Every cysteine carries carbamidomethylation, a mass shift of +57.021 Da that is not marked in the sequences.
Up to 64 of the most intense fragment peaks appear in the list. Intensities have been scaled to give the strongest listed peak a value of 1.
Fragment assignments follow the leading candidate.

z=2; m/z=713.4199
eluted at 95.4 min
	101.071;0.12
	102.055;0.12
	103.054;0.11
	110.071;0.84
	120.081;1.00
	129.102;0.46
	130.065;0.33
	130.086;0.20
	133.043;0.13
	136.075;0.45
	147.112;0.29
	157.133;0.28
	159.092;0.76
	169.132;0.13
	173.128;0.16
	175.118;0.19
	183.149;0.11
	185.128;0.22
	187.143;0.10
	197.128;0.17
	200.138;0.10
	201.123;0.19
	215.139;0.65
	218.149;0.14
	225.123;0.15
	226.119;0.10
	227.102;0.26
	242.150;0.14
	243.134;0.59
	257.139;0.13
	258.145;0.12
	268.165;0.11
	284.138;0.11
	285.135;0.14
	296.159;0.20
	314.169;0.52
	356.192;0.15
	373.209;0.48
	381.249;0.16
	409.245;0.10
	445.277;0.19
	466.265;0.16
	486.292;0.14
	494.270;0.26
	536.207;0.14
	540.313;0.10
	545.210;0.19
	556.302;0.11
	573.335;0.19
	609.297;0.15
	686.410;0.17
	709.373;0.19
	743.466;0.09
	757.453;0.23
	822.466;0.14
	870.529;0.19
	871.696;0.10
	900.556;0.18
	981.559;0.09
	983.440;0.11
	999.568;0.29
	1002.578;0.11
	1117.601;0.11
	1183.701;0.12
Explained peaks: y1 (147.11), y2 (218.15), y4 (445.28), y5 (573.34), y6 (686.41), y7 (757.45), y8 (870.53), y9 (999.57), y11 (1183.70), b2 (243.13), b3 (314.17), b5 (556.30), b9 (981.56), y1-H2O (129.10), y1-NH3 (130.09), y2-H2O (200.14), y2-NH3 (201.12), b2-H2O (225.12), b3-H2O (296.16), b4-H2O (409.25), a1 (102.06), a2 (215.14), int LQN (356.19), immonium Q (101.07)
Ranking:
1. ELAIELALQNIAK [firm, 99%]
Modified residues: none; Calculated monoisotopic mass: 1424.8239 Da; Explained intensity: 38%; Backbone bonds with an ion: 10 of 12; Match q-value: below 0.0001; Source protein: Dynein axonemal heavy chain 2 (DNAH2, A0AC11BH83); Protein positions: 1440-1452; Taxon: Ovis aries; Neutral mass: 1424.825 Da; Order not fixed by the main ion series: E1-L2, N10-I11

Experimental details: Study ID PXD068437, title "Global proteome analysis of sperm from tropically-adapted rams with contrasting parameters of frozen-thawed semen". This sample is of Ovis aries origin. Sample details: strain: hair sheep. Peptides were produced with trypsin as the protease. These spectra were measured on Q Exactive Plus.